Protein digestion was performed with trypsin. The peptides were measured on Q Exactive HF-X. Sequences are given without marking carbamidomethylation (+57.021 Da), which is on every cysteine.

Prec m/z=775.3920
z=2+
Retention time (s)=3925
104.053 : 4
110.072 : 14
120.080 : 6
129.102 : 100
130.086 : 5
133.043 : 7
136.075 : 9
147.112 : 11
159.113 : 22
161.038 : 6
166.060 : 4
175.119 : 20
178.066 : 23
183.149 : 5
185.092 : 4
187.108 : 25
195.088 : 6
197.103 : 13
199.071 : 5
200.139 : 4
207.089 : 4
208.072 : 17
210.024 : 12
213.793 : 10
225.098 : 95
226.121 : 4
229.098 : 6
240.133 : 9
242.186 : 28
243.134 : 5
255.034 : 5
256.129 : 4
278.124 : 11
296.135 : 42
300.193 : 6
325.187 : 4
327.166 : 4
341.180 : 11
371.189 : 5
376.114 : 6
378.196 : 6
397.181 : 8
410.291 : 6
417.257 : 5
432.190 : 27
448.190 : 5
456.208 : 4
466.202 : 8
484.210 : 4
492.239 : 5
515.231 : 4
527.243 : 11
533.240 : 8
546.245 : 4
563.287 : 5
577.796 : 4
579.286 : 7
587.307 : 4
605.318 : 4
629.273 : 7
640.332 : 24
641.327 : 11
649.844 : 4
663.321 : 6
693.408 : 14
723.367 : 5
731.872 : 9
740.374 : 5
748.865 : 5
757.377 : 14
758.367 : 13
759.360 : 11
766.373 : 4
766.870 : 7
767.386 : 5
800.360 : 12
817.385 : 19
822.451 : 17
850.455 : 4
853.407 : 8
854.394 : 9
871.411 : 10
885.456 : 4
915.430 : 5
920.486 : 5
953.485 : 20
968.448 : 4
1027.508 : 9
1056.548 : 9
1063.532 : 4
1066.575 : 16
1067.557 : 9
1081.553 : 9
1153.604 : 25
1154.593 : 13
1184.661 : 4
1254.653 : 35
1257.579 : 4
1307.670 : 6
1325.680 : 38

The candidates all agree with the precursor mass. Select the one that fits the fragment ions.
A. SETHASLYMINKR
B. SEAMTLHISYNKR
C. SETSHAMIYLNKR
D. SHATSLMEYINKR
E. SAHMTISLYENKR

SHATSLMEYINKR, labeled D.

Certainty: very high
Fragment assignments: 175.119 [y1] | 417.257 [y3] | 693.408 [y5] | 822.451 [y6] | 953.485 [y7] | 1066.575 [y8] | 1153.604 [y9] | 1254.653 [y10] | 1325.680 [y11] | 731.872 [y12 2+] | 225.098 [b2] | 296.135 [b3] | 397.181 [b4] | 484.210 [b5] | 1307.670 [y11-H2O] | 723.367 [y12-NH3 2+] | 207.089 [b2-H2O] | 278.124 [b3-H2O] | 466.202 [b5-H2O] | 579.286 [b6-H2O] | 197.103 [a2] | 766.373 [p-H2O 2+] | 766.870 [p-NH3 2+] | 104.053 [imm. M] | 110.072 [imm. H] | 136.075 [imm. Y]